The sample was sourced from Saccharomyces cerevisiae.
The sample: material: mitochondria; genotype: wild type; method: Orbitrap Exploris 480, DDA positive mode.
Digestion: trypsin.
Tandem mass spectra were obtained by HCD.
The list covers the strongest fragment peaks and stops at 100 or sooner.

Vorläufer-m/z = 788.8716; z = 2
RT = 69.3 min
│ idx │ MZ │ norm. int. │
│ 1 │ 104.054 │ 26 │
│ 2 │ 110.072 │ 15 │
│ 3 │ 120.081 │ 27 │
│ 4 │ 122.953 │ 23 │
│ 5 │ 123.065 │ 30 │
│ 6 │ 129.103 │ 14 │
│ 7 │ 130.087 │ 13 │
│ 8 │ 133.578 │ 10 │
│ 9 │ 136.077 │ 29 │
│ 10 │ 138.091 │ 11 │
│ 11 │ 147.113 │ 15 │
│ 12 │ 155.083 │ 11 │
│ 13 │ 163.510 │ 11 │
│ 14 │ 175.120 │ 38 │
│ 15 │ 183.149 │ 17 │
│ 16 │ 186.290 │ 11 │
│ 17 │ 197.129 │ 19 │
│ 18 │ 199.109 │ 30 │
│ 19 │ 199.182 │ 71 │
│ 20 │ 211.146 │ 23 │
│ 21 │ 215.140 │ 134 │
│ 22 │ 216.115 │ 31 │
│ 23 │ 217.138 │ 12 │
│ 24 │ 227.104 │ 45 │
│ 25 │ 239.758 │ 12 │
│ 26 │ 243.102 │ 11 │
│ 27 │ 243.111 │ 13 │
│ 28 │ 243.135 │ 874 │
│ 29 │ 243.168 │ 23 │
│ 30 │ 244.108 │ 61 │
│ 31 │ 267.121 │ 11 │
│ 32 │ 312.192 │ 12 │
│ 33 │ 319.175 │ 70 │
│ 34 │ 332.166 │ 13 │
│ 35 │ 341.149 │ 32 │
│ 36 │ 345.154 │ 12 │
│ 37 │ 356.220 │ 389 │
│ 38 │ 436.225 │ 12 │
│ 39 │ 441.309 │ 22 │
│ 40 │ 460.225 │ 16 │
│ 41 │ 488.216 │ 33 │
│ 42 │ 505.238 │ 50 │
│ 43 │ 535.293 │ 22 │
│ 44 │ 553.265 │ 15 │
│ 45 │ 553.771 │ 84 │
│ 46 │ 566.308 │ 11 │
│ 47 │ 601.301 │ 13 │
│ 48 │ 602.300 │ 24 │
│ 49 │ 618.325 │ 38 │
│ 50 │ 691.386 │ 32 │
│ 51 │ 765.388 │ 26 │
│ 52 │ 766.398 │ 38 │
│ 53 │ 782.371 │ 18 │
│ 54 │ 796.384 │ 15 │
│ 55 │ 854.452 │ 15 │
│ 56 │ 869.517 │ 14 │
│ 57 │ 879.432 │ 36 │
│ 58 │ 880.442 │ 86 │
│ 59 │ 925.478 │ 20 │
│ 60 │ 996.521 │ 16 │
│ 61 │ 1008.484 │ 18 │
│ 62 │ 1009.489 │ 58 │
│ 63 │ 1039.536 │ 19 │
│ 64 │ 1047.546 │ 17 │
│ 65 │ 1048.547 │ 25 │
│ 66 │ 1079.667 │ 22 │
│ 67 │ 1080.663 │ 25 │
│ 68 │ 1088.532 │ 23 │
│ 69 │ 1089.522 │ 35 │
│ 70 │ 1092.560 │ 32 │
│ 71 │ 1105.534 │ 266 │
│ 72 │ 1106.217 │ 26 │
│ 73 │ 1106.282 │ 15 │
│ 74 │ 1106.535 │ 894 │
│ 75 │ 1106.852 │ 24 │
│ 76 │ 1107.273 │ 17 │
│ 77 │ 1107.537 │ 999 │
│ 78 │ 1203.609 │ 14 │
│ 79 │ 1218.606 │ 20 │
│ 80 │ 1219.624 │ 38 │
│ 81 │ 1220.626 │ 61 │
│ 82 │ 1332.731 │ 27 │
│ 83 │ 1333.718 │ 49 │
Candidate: GWMYNAYGVVASMK (0.90)
Modifications: none; Chemical formula: C72H105N17O19S2; Calculated mass: 1575.7214 Da; Explained intensity: 6%; Backbone bonds with an ion: 8 of 13; Protein match: Ubiquinone biosynthesis monooxygenase COQ6, mitochondrial (COQ6, P53318); Location: 217-230; Observed mass: 1575.729 Da; Order taken from the database: G1-W2, M3-Y4, G8-V9, A11-M13
Peak identities:
m/z 244.108: b2
m/z 691.386: y7
m/z 216.115: a2
m/z 136.077: imm Y
m/z 104.054: imm M
m/z 535.293: y5
m/z 925.478: y9
m/z 1039.536: y10
m/z 854.452: y8
m/z 147.113: y1
m/z 129.103: y1-H2O
m/z 130.087: y1-NH3
m/z 436.225: y4
Likely co-fragmented peptide: LELIPENFIGEGSR, 2+, precursor 787.42. Ions: y1 175.120, b2 243.135, y3 319.175, b3 356.220, y5 505.238, y6 618.325, y7 765.388, y8 879.432, y9 1008.484, y10 1105.534